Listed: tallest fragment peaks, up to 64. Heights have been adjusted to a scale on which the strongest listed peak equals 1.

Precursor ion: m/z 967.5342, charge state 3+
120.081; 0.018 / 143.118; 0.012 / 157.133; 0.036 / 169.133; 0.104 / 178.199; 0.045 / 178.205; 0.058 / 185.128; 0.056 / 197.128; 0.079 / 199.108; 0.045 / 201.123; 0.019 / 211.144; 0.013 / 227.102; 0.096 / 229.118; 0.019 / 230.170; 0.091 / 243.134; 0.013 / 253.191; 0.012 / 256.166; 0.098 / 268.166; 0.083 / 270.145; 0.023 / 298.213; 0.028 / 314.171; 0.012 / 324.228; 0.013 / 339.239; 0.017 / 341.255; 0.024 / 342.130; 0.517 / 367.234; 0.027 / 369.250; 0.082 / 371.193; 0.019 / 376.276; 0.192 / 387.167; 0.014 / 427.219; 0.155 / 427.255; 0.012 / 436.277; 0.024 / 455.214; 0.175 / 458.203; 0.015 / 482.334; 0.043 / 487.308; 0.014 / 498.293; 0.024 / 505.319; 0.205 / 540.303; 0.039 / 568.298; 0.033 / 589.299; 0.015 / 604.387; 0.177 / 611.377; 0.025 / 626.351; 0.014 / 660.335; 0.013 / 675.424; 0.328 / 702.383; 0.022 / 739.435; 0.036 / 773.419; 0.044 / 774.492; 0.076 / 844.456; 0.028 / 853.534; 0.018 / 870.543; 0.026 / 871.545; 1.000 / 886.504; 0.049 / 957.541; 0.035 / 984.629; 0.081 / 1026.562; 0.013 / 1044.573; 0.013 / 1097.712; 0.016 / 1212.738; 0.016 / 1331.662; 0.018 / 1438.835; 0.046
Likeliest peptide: AIALLEQFASM[Oxidation]TGIPEDIIPVAVEK[TMT6plex]
Assignment confidence: near certain, 99%
PTMs: oxidation on M11 and a TMT 6/10/11-plex tag on K25
Molecular formula: C129[13C]4H219N28[15N]O40S
Theoretical neutral mass: 2899.5819 Da
Cleavages seen: 19 of 24
Protein: Carboxylesterase 1F (Ces1f, Q91WU0)
Peak labels: 120.081: imm F, 157.133: a2, 169.133: PV-CO internal, 185.128: b2, 197.128: PV internal, 199.108: PE-CO internal, 201.123: DI-CO internal, 211.144: IP internal, 227.102: PE internal, 229.118: DI internal, 230.170: whole tag, 243.134: LE internal, 256.166: b3, 268.166: GIP internal, 298.213: IAL internal, 324.228: IIP internal, 341.255: a4, 342.130: PED internal, 367.234: PVAV internal, 369.250: b4, 371.193: LEQ internal, 376.276: y1, 427.255: ALLE internal, 436.277: y6^2, 455.214: IPED internal, 482.334: b5, 487.308: y2-H2O, 505.319: y2, 568.298: PEDII internal, 604.387: y3, 611.377: b6, 675.424: y4, 739.435: b7, 774.492: y5, 853.534: y6-H2O, 871.545: y6, 886.504: b8, 957.541: b9, 984.629: y7, 1026.562: b10-H2O, 1044.573: b10, 1097.712: y8, 1212.738: y9, 1331.662: b13-H2O, 1438.835: y11

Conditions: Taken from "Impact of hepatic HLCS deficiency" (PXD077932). The sample comes from Mus musculus. Proteolytic enzyme: trypsin. These are HCD spectra acquired on Orbitrap Fusion Lumos.